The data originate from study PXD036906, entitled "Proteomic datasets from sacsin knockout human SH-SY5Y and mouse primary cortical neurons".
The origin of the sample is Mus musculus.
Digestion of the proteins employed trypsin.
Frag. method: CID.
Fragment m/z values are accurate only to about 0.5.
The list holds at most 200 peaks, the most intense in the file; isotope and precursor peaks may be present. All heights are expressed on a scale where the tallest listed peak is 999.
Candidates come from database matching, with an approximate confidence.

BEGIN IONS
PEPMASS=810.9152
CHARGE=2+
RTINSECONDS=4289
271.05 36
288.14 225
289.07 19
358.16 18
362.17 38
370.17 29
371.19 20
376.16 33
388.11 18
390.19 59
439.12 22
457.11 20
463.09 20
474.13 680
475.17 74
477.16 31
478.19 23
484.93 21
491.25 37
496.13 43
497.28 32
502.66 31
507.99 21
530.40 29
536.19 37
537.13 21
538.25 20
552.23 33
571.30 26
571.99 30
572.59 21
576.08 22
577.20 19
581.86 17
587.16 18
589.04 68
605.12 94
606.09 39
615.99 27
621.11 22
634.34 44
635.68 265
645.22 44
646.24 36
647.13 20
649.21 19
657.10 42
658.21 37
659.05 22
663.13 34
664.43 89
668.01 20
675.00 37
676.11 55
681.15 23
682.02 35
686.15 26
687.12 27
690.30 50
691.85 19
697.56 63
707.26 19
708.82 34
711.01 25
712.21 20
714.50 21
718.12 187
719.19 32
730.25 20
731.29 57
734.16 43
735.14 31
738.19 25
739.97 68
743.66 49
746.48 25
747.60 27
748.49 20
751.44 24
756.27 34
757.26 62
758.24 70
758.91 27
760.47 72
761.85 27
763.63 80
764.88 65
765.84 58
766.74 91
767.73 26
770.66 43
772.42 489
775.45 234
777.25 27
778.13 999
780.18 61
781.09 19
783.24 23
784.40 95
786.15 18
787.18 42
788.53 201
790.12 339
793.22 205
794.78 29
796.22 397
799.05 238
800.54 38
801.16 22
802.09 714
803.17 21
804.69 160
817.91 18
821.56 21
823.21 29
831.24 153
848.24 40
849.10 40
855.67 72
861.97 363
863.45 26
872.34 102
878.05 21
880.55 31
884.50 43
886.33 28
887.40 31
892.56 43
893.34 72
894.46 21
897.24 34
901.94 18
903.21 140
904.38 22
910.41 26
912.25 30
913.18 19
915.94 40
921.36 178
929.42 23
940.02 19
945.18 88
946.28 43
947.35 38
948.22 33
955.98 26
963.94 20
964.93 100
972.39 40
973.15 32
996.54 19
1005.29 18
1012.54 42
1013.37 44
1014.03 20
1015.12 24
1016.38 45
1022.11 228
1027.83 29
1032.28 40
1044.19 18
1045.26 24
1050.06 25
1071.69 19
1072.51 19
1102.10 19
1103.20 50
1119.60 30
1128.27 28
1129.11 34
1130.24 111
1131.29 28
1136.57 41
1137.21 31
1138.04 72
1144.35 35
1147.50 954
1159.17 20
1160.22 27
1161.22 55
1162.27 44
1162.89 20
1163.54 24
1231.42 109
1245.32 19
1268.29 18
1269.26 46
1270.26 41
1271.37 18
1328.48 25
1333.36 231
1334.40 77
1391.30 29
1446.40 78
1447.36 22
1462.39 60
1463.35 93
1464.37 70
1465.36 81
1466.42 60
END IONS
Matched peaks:
y2 288.14
y4 474.13
y5 589.04
y6 676.11
y7 790.12
y8 903.21
y9 1016.38
y11 1231.42
b3 605.12
b4 718.12
b5 831.24
b6 945.18
b7 1032.28
b8 1147.50
b10 1333.36
y10 or b8-NH3 1130.24
p-H2O++ 802.09
y4 M+1 475.17
b3 M+1 606.09
b4 M+1 719.19
y8 M+1 904.38
b6 M+1 946.28
b10 M+1 1334.40
Leading candidate: (tmt)-C(cam)TNILNSN(deam)GELR
Assignment confidence: very high, 99%
Other contenders: none in contention
Calculated mass: 1619.8140 Da | Backbone bonds with an ion: 8 of 11 | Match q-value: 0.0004 | Source protein: Calcium-transporting ATPase (Atp2b3, Q0VF55) | Location: 609-620 | Order not fixed by the main ion series: T2-N3, G9-E10, L11-R12